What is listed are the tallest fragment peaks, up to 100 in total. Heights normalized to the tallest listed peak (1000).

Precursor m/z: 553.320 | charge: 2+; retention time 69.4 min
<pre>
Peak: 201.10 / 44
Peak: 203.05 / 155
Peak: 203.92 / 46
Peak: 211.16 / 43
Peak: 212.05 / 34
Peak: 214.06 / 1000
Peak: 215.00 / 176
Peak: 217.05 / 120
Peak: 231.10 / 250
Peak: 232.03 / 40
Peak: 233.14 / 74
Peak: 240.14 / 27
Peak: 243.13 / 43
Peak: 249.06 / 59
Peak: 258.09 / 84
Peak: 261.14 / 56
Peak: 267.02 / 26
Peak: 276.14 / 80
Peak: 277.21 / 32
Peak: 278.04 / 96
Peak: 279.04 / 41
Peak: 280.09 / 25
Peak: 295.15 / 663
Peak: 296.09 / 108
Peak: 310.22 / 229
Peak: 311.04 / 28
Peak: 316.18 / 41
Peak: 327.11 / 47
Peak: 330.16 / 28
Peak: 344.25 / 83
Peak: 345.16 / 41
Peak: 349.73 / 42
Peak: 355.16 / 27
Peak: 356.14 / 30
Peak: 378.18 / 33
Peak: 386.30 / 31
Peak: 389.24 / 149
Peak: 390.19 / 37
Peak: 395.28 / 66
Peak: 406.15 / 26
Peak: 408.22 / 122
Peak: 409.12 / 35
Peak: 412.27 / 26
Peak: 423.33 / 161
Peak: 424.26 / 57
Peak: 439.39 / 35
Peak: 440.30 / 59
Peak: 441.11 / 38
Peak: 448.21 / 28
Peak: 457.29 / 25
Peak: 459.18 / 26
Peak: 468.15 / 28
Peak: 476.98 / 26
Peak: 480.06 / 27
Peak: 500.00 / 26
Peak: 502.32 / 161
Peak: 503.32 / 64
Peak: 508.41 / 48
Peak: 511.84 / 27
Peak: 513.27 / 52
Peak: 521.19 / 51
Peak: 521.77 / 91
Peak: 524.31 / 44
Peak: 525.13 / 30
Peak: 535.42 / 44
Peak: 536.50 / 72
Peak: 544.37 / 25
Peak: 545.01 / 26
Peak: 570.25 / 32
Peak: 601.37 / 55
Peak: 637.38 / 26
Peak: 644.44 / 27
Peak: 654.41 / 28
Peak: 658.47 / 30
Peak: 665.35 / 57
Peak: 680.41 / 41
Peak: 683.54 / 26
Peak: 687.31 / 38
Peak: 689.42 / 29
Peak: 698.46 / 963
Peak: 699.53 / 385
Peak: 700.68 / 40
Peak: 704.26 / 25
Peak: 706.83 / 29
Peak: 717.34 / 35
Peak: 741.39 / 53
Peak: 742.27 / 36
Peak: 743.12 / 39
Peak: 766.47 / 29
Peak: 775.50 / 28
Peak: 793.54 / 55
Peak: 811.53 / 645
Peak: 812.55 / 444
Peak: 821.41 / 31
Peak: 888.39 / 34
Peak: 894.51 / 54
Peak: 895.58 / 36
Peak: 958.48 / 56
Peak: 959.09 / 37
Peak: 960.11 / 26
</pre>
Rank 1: FM(+15.99)LPVLLEK
Conf.: firm
Elemental formula: C53H88N10O13S; Calculated monoisotopic mass: 1104.6253 Da; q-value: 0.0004
Fragment assignments:
258.09 → y2-H2O
276.14 → y2
295.15 → b2
389.24 → y3
408.22 → b3
409.12 → b3 iso1
502.32 → y4
503.32 → y4 iso1
601.37 → y5
680.41 → y6-H2O
698.46 → y6
699.53 → y6 iso1
717.34 → b6
793.54 → y7-H2O
811.53 → y7
958.48 → y8

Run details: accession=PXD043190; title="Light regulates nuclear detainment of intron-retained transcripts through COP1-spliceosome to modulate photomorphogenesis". Source organism: Arabidopsis thaliana. Sample conditions: genotype: DCS6 overexpression (YFP tag); treatment: immunoprecipitation bait DCS6 (YFP tag). Digestion: trypsin. Data were collected with HCD fragmentation on Orbitrap Fusion. Fragment tolerance: 0.5 m/z.